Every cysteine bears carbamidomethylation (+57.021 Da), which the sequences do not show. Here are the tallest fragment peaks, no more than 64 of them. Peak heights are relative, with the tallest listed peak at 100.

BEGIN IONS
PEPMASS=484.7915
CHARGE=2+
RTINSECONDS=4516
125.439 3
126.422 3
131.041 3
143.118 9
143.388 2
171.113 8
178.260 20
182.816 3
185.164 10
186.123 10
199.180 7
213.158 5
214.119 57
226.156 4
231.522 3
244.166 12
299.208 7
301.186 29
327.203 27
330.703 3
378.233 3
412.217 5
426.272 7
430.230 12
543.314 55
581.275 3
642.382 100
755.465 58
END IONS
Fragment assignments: 244.166 y2+ | 301.186 y3+ | 430.230 y4+ | 543.314 y5+ | 642.382 y6+ | 755.465 y7+ | 378.233 y7++ | 214.119 b2+ | 327.203 b3+ | 426.272 b4+ | 226.156 y2-H2O+ | 412.217 y4-H2O+ | 186.123 a2+ | 299.208 a3+ | 185.164 int LV-CO | 213.158 int LV
Best hit: (+43.01)-GLLVLEGPK [85%]
Mods: carbamylation on the N-terminus | Molecular formula: C44H77N11O13 | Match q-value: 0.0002 | Precursor neutral mass: 967.568 Da | Residues whose order the peaks leave open: G1-L2, P8-K9

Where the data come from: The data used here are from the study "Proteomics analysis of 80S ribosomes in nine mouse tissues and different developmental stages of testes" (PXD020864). Derived from Mus musculus. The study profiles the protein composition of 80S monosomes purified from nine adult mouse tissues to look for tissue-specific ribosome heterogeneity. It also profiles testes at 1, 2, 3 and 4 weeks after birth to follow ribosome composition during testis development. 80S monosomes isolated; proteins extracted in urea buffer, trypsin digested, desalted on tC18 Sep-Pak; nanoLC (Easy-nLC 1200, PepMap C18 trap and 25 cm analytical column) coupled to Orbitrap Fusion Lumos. Enzymatic digestion was performed using trypsin. For these measurements the instrument was Orbitrap Fusion Lumos and fragmentation was done by HCD.